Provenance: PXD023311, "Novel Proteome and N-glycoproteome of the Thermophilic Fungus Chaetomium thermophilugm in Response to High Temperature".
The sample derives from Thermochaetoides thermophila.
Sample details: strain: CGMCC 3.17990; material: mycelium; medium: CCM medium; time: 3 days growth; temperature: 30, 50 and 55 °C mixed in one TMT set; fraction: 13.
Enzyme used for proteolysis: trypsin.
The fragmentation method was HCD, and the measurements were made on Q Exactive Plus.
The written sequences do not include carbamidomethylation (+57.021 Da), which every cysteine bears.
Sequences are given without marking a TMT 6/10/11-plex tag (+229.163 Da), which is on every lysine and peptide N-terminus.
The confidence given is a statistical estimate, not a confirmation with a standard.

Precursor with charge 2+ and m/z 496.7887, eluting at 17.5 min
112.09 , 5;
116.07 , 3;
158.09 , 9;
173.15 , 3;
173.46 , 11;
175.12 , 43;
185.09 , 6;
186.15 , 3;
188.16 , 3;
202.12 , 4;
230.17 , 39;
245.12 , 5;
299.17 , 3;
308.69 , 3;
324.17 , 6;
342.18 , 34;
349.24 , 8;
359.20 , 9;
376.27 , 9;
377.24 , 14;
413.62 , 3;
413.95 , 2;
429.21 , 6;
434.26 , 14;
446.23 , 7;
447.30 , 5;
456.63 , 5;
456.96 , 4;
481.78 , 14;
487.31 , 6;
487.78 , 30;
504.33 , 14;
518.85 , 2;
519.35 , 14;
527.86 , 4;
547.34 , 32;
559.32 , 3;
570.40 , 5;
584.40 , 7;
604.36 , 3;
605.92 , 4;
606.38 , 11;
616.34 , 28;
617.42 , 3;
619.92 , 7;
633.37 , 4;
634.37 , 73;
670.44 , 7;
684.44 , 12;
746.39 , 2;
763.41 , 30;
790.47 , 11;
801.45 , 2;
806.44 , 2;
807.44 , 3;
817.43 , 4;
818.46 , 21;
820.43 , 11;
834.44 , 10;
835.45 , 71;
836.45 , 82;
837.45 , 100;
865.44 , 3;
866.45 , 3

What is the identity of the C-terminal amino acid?
Arginine, symbol R.

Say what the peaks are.
175.12,y1
359.20,y3
446.23,y4
559.32,y5
616.34,y6
377.24,b1
434.26,b2
547.34,b3
634.37,b4
818.46,b6
158.09,y1-NH3
245.12,y2-NH3
342.18,y3-NH3
429.21,y4-NH3
349.24,a1
519.35,a3
606.38,a4
790.47,a6
487.78,parent-H2O^2
112.09,imm(R-NH3)
230.17,tag ion

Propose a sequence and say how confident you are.
FGLSPSR [almost certain]